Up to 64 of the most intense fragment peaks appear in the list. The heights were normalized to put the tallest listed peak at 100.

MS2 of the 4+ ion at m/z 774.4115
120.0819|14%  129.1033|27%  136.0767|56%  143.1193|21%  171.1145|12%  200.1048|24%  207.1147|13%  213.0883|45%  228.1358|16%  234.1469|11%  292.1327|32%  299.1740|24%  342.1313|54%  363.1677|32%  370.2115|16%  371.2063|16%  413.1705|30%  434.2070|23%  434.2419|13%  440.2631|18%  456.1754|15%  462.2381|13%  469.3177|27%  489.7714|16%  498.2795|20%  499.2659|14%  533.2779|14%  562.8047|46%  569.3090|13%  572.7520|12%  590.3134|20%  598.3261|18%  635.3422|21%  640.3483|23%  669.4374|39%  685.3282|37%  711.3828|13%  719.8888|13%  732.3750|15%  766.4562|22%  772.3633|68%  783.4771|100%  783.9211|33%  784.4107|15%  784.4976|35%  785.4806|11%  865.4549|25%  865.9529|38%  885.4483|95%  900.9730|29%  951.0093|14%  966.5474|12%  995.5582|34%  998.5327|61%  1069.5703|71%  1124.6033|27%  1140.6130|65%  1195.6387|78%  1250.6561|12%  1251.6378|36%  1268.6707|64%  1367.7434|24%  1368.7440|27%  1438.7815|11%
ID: KLNLSINPDEAVAYGAAVQAAILSGEQHSK - very high, 99%
Modifications: none; Calculated monoisotopic mass: 3093.6095 Da; Precursor error: +2.4 ppm; Intensity explained: 85%; Backbone bonds with an ion: 21 of 29; Neutral mass: 3093.617 Da; Stretches of unproven order: K1-L4, S5-I6, P8-D9, G15-A16, G25-E26, S29-K30
Peak annotations: 129.1033 y1-H2O, 136.0767 imm. Y, 143.1193 int. AV-CO, 171.1145 int. AV, 200.1048 int. QA, 213.0883 int. PD, 228.1358 int. LN, 234.1469 y2, 292.1327 int. AYG, 299.1740 int. AVQ, 342.1313 int. PDE, 363.1677 int. AYGA, 370.2115 int. AAVQ, 371.2063 y3, 413.1705 int. PDEA, 456.1754 int. NPDE, 469.3177 b4, 489.7714 b9-NH3++, 498.2795 b9++, 499.2659 y4, 562.8047 b10++, 598.3261 b11++, 669.4374 b6, 685.3282 y6, 711.3828 y14-NH3++, 719.8888 y14++, 766.4562 b7-NH3, 772.3633 y7, 783.4771 b7, 783.9211 y16++, 784.4107 b15-H2O++, 865.4549 y17++, 865.9529 y17++ isotope, 885.4483 y8, 900.9730 y18++, 995.5582 b9, 998.5327 y9, 1069.5703 y10, 1124.6033 b10, 1140.6130 y11, 1195.6387 b11, 1250.6561 y12-H2O, 1251.6378 y12-NH3, 1268.6707 y12, 1367.7434 y13, 1368.7440 y13 isotope, 1438.7815 y14

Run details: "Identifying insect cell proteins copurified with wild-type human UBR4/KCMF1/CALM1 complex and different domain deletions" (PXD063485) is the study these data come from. The analysed material came from Trichoplusia ni. Conditions of this sample: strain: High Five cells; material: purified recombinant human UBR4/KCMF1/CALM1 complex with copurified insect proteins; extract: HisTrap affinity and size-exclusion purification. Digestion of the proteins employed trypsin. Instrument: Orbitrap Exploris 480, HCD.